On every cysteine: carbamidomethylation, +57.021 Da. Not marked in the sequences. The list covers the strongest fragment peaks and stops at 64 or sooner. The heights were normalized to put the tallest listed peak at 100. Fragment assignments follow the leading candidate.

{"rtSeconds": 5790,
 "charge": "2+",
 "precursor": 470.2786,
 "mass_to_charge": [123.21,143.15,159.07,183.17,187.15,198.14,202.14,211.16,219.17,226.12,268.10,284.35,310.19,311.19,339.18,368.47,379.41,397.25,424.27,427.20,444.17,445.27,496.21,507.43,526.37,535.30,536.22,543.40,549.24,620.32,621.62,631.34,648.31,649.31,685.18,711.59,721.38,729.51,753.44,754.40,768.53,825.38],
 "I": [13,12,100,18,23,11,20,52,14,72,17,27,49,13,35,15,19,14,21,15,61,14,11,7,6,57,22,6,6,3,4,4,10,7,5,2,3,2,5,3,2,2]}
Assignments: {"y2+ +LS": 219.17, "y4+ +PQ": 444.17, "y5+ +V": 543.40, "y7+ +PL": 753.44, "b2+ +SV": 187.15, "b3+ +P": 284.35, "b4+ +L": 397.25, "b5+ +V": 496.21, "b7+ +PQ": 721.38, "y2-NH3+": 202.14, "y4-NH3+": 427.20, "y5-NH3+": 526.37, "a2+": 159.07, "y4+ M+1": 445.27, "y7+ M+1": 754.40}
Match: SVPLVPQLS (0.98)
PTMs: none | Calculated mass: 938.5437 Da | Error: -1.1 ppm | Intensity explained: 40% | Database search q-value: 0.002 | Peptide ends: one end was not made by the enzyme

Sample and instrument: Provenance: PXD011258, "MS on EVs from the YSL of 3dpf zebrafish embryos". Sample species: Danio rerio. Experimental condition: material: extracellular vesicles. Cleavage enzyme: trypsin. How were the spectra acquired? On LTQ Orbitrap, using HCD. Fragment m/z values are accurate only to about 0.5.